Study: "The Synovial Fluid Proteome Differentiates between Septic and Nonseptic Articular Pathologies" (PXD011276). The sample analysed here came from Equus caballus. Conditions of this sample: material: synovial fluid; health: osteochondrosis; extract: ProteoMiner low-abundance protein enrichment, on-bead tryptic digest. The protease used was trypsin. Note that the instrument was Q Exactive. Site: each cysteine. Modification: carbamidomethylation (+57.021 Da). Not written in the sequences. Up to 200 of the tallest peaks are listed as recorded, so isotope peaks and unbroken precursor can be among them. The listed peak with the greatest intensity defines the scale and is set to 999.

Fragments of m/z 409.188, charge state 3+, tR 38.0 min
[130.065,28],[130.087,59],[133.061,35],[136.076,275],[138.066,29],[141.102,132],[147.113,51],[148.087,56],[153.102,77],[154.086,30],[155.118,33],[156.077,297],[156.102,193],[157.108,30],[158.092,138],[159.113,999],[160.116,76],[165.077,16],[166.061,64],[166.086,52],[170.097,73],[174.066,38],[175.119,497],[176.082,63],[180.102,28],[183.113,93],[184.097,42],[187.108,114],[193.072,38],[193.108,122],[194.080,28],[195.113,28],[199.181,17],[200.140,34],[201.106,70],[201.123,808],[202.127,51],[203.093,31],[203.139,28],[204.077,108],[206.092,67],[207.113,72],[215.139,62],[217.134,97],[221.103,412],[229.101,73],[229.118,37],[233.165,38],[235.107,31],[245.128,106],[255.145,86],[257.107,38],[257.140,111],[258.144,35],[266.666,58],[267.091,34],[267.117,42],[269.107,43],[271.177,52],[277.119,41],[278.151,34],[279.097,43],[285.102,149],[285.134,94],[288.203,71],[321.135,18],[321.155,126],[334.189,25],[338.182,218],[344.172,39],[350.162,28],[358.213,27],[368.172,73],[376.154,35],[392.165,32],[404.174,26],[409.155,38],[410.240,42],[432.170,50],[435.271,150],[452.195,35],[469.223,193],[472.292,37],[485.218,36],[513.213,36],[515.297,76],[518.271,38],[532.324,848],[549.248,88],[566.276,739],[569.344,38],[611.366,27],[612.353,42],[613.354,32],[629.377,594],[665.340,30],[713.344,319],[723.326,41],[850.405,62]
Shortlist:
1) N[Deamidated]IM[Oxidation]HFPMYR 98%
Modified residues: deamidation on N1 and oxidation on M3; Monoisotopic mass: 1224.5420 Da; Protein's organism: Equus caballus; Order taken from the database: N1-I2
Labelled peaks: 136.08 -> imm. Y, 157.11 -> y1-H2O+, 158.09 -> y1-NH3+, 175.12 -> y1+, 201.12 -> a2+, 202.13 -> a2+ isotope, 229.12 -> b2+, 257.11 -> b4++, 321.16 -> y2-NH3+, 338.18 -> y2+, 376.15 -> b3+, 392.17 -> internal PMY, 432.17 -> internal M[Oxidation]HF, 452.20 -> y3-NH3+, 469.22 -> y3+, 485.22 -> a4+, 513.21 -> b4+, 549.25 -> y4-NH3+, 566.28 -> y4+, 713.34 -> y5+, 850.41 -> y6+